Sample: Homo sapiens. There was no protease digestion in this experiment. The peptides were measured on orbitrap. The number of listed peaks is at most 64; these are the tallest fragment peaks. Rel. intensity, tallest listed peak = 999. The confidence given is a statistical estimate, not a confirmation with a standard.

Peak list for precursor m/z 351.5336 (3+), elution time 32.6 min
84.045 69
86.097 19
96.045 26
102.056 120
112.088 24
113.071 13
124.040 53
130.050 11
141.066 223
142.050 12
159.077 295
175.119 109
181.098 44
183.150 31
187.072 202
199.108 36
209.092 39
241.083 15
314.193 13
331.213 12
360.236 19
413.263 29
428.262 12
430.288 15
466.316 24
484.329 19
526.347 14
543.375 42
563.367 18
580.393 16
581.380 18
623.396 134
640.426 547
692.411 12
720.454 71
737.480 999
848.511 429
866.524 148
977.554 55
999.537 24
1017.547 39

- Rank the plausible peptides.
  GEEPPIVRR
Certainty: very high, 99%

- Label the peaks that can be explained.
  175.119  y1
430.288  y3
543.375  y4
640.426  y5
737.480  y6
866.524  y7
187.072  b2
314.193  y2-NH3
413.263  y3-NH3
526.347  y4-NH3
623.396  y5-NH3
720.454  y6-NH3
848.511  y7-H2O
977.554  y8-H2O
159.077  a2
466.316  int. PIVR
563.367  int. PPIVR
84.045  immonium E-H2O
86.097  immonium L/I
102.056  immonium E
112.088  immonium R-NH3

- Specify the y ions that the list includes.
  y1, y3, y4, y5, y6 and y7.

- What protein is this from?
  FERM domain-containing protein 4A (FRMD4A, Q9P2Q2), residues 432 to 440.

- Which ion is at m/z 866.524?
  m/z 866.524 represents y7, namely the last 7 residues (EPPIVRR), charge 1+.